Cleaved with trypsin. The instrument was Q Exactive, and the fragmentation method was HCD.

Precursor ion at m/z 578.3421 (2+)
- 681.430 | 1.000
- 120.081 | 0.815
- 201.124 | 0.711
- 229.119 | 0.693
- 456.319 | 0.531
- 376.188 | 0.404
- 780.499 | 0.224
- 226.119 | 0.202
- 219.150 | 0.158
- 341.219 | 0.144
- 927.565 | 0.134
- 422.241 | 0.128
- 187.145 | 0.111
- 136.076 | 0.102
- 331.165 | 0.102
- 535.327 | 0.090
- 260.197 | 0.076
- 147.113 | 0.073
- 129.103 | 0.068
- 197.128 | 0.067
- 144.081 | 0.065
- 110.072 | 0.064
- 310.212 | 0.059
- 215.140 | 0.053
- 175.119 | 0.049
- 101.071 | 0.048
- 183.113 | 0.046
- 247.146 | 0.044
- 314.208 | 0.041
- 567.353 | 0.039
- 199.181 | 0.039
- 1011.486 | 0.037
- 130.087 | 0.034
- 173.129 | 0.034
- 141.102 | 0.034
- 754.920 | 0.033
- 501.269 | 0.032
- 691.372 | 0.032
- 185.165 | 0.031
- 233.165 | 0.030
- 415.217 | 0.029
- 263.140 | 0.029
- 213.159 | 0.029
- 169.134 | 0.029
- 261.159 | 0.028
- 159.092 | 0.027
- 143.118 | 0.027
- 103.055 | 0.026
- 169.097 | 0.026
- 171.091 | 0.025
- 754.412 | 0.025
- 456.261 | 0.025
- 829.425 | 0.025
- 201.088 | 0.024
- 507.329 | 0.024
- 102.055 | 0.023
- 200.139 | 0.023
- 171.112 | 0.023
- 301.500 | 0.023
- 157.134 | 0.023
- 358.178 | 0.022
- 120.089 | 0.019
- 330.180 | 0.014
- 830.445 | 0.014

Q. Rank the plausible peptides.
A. DLFVPQPVLK
ID confidence: 99%

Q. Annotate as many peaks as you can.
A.
ion	m/z
immonium Q	101.07
immonium F	120.08
y1-18	129.10
y1-17	130.09
y1	147.11
internal VP-28	169.13
internal VL-28	185.17
internal VP	197.13
a2	201.12
internal VL	213.16
internal FV-28	219.15
internal PQ	226.12
b2	229.12
internal LF-28	233.17
internal FV	247.15
y2	260.20
internal LF	261.16
internal PVL	310.21
y6(2+)	341.22
b3-18	358.18
b3	376.19
internal VPQP	422.24
y4	456.32
internal PQPVL	535.33
y5-17	567.35
y6	681.43
y7	780.50
y8	927.57

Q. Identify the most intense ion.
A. The peak at m/z 681.430 is the ion y6, which here means the last 6 residues (PQPVLK), charge 1+.

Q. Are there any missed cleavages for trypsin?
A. No missed sites.